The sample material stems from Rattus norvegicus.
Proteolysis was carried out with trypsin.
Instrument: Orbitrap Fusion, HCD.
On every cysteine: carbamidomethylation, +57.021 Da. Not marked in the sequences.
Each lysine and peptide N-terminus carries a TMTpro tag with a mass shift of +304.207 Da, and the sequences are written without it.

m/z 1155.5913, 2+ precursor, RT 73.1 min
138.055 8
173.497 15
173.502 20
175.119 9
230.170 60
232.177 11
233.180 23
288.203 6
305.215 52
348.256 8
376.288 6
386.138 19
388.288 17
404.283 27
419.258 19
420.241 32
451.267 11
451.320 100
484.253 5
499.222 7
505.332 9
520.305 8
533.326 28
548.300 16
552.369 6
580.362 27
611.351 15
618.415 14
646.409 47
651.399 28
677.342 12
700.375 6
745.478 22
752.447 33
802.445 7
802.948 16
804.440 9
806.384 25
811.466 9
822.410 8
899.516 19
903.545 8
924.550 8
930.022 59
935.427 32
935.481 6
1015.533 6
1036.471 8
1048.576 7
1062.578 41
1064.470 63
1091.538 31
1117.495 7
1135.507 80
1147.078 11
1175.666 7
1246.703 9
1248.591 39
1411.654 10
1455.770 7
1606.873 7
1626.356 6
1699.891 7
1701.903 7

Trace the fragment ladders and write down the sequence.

A neutral mass of 2309.168 Da follows from the precursor at m/z 1155.5913 with charge 2+.

The y series goes from the C-terminus, and its starting value is water plus a proton (19.018):
y1 451.320: +432.302 = K(+304.21)
y2 580.362: +129.042 = E
y3 651.399: +71.037 = A
y4 752.447: +101.048 = T
y5 899.516: +147.069 = F
y6 1062.578: +163.062 = Y
y7 1175.666: +113.088 = L/I
y8 1246.703: +71.037 = A
Delta mass, final y ion to intact peptide (MH+): 1063.47 = an unassigned stretch

b series, reading in from the N-terminus, initial value a proton (1.007):
b1 419.258: +418.251 = N with the terminal +304.21
b2 548.300: +129.042 = E
b3 677.342: +129.042 = E
b4 806.384: +129.042 = E
b5 935.427: +129.043 = E
b6 1064.470: +129.043 = E
b7 1135.507: +71.037 = A
b8 1248.591: +113.084 = L/I
b9 1411.654: +163.063 = Y

NEEEEEAIYFTAEK matches; calculated mass 2309.156 Da. The steps do not tell L from I, so the letters chosen there are not shown by the ladders.

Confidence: good
Assignments:
whole tag: 305.215
b1: 419.258
y1: 451.320
a2: 520.305
b2: 548.300
y2: 580.362
y3: 651.399
b3: 677.342
y4: 752.447
b4: 806.384
y5: 899.516
b5: 935.427
a6: 1036.471
y6: 1062.578
b6: 1064.470
b7-H2O: 1117.495
b7: 1135.507
precursor-NH3(2+): 1147.078
y7: 1175.666
y8: 1246.703
b8: 1248.591
b9: 1411.654